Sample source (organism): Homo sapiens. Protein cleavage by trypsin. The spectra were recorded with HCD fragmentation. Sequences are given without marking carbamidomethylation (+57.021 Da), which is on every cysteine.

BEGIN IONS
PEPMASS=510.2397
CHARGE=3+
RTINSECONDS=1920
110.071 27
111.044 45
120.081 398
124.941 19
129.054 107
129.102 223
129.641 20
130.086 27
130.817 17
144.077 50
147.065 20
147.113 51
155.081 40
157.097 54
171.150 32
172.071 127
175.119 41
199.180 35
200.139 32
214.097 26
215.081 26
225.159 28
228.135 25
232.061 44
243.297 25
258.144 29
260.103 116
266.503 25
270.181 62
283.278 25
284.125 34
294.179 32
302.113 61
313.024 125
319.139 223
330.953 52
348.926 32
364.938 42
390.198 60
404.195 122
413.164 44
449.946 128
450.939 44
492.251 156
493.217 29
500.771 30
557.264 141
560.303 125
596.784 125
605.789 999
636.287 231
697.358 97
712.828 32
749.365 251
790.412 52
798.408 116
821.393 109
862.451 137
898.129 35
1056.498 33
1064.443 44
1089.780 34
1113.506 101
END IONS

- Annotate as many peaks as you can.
  147.11 [y1+ +K] | 390.20 [y4+ +GGE] | 560.30 [y6+ +GL] | 697.36 [y7+ +H] | 798.41 [y8+ +T] | 1056.50 [y10+ +EE] | 1113.51 [y11+ +G] | 557.26 [y11++] | 605.79 [y12++ +P] | 404.20 [y12+++] | 172.07 [b2+ +NG] | 319.14 [b3+ +F] | 129.10 [y1-H2O+] | 130.09 [y1-NH3+] | 258.14 [y2-H2O+] | 596.78 [y12-H2O++] | 302.11 [b3-NH3+] | 144.08 [a2+] | 155.08 [int. PG] | 228.14 [int. GLG] | 284.13 [int. PGE] | 413.16 [int. PGEE] | 110.07 [H immonium] | 120.08 [F immonium]

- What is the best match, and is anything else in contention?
  NGFPGEETHGLGGEK [0.99]